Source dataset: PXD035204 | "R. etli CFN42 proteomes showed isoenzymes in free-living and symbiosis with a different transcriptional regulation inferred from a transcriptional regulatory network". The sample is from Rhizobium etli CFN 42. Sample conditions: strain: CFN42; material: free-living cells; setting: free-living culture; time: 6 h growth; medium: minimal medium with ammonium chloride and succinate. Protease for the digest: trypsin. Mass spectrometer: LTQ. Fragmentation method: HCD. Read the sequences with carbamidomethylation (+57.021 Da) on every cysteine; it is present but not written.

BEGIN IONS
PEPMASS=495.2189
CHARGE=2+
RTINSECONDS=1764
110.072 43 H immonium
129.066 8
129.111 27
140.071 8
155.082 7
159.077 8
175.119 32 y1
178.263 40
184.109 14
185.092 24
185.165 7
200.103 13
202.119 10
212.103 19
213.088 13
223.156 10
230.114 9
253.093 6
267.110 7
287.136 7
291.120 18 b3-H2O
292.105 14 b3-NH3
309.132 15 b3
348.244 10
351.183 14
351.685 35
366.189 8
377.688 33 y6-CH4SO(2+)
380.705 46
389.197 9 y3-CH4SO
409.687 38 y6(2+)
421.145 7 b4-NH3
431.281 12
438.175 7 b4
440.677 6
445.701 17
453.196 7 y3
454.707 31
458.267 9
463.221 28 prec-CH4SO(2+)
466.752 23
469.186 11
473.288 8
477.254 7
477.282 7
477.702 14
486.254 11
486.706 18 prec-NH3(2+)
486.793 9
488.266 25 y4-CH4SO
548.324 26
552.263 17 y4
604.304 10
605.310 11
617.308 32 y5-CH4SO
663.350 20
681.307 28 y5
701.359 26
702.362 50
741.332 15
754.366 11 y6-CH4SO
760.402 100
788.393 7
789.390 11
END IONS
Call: GNHEVMM[Oxidation]R, 50%; GNHEVM[Oxidation]MR, 45%
The site of the modification is ambiguous.
Protein: Aconitate hydratase (acnA, Q2K397); Position in protein: 714-721; Measured neutral mass: 988.423 Da